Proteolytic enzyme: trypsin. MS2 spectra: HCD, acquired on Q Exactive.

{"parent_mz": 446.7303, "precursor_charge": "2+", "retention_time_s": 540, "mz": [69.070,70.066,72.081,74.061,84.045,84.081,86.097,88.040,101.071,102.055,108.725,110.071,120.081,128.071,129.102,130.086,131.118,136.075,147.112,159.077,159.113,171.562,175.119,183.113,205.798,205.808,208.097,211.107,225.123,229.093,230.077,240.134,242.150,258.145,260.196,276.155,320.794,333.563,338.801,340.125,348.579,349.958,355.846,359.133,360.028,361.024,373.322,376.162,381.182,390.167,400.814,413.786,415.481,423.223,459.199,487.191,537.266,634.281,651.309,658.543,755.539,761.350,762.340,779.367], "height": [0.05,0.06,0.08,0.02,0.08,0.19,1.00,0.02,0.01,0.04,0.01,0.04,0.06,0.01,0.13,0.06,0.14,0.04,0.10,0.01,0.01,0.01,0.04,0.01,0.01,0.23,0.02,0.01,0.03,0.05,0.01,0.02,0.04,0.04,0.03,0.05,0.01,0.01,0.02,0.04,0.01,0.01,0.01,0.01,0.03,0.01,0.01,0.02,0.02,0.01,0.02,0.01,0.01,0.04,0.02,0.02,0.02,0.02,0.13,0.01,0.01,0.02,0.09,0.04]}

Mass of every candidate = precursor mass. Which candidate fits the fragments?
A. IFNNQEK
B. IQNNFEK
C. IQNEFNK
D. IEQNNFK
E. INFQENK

Result: B, IQNNFEK. Counting the matched b and y ions gives 3 for A, 7 for B, 5 for C, 2 for D and 2 for E.

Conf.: 0.99
Identified fragments:
84.045,immonium E-H2O
84.081,immonium K-NH3
86.097,immonium L/I
101.071,immonium Q
102.055,immonium E
120.081,immonium F
129.102,y_1-H2O+
130.086,y_1-NH3+
147.112,y_1+
225.123,b_2-NH3+
229.093,int NN
242.150,b_2+
258.145,y_2-H2O+
276.155,y_2+
376.162,int NNF
381.182,y_6-H2O++
423.223,y_3+
537.266,y_4+
634.281,y_5-NH3+
651.309,y_5+
761.350,y_6-H2O+
762.340,y_6-NH3+
779.367,y_6+